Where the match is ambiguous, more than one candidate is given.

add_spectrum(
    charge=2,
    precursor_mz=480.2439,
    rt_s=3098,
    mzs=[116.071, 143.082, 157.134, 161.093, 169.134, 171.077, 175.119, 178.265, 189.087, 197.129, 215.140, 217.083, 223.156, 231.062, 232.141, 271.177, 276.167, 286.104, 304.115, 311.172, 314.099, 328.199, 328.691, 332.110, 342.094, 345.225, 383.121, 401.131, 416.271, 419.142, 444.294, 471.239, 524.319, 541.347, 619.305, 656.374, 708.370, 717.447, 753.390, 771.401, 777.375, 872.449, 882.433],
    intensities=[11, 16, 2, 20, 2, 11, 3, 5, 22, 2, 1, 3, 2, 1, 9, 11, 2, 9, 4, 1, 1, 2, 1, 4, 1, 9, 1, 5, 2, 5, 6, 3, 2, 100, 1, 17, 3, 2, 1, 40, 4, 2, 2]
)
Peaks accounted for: 175.119: y(1) +R, 232.141: y(2) +G, 345.225: y(3) +L, 444.294: y(4) +V, 541.347: y(5) +P, 271.177: y(5)²⁺, 656.374: y(6) +D, 328.691: y(6)²⁺, 771.401: y(7) +D, 872.449: y(8) +T, 189.087: b(2) +ST, 304.115: b(3) +D, 419.142: b(4) +D, 328.199: y(3)-NH3, 524.319: y(5)-NH3, 753.390: y(7)-H2O, 171.077: b(2)-H2O, 286.104: b(3)-H2O, 401.131: b(4)-H2O, 161.093: a(2), 471.239: precursor-H2O²⁺, 169.134: int(PV-CO), 197.129: int(PV), 217.083: int(TD), 231.062: int(DD), 314.099: int(TDD-H2O), 332.110: int(TDD)
Candidate sequences:
1) STDDPVLGR - firm
Calculated monoisotopic mass: 958.4720 Da
Precursor mass error: +1.3 ppm
Matched intensity: 84%
Bond coverage: 8 of 8
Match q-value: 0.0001
Protein: Parvulin-like PPIase (ppiD1, Q2K881)
Residues: 551-559
Stretches of unproven order: none

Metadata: Taxon: Rhizobium etli CFN 42. Recorded for this sample: strain: CFN42; material: free-living cells; setting: free-living culture; time: 6 h growth; medium: minimal medium with ammonium chloride and succinate. Cleaved with trypsin. Acquisition details: instrument LTQ, fragmentation HCD.